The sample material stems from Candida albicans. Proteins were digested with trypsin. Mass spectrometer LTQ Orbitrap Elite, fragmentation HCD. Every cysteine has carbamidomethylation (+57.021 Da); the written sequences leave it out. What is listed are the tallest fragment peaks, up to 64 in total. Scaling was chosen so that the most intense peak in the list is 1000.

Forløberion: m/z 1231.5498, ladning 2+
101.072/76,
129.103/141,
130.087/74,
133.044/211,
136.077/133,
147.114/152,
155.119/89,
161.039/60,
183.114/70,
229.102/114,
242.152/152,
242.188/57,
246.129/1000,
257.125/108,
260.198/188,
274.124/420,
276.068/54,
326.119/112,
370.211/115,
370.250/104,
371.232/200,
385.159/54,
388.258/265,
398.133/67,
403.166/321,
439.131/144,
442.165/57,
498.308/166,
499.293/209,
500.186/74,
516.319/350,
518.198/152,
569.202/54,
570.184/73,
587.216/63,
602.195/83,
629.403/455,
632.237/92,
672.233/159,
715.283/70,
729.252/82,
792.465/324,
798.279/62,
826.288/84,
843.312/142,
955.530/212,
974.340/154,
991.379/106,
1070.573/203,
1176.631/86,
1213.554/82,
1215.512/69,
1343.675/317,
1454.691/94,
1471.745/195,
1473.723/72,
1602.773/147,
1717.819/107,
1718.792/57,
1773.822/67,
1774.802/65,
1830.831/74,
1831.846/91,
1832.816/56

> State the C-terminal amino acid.
Lysine, i.e. K.

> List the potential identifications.
CLEDNGGNMQICDYYLQQLK (0.99)

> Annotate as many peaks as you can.
m/z 147.11: y1 +K
m/z 260.20: y2 +L
m/z 388.26: y3 +Q
m/z 516.32: y4 +Q
m/z 629.40: y5 +L
m/z 792.47: y6 +Y
m/z 955.53: y7 +Y
m/z 1343.68: y10 +ICD
m/z 1471.75: y11 +Q
m/z 1602.77: y12 +M
m/z 1773.82: y14 +GN
m/z 274.12: b2 +CL
m/z 403.17: b3 +E
m/z 518.20: b4 +D
m/z 632.24: b5 +N
m/z 129.10: y1-H2O
m/z 130.09: y1-NH3
m/z 242.19: y2-H2O
m/z 371.23: y3-NH3
m/z 498.31: y4-H2O
m/z 499.29: y4-NH3
m/z 1213.55: y9-NH3
m/z 385.16: b3-H2O
m/z 500.19: b4-H2O
m/z 672.23: b6-NH3
m/z 729.25: b7-NH3
m/z 974.34: b9-NH3
m/z 133.04: a1
m/z 246.13: a2
m/z 242.15: QI internal
m/z 257.13: QQ internal
m/z 276.07: CD internal
m/z 370.21: LQQ internal
m/z 439.13: CDY internal
m/z 442.17: DYY internal
m/z 602.20: CDYY internal
m/z 101.07: Imm-Q
m/z 136.08: Imm-Y

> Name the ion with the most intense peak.
The peak at m/z 246.129 is a2: the first 2 residues (CL), charge 1+, minus CO.

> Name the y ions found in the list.
y1, y2, y3, y4, y5, y6, y7, y10, y11, y12 and y14.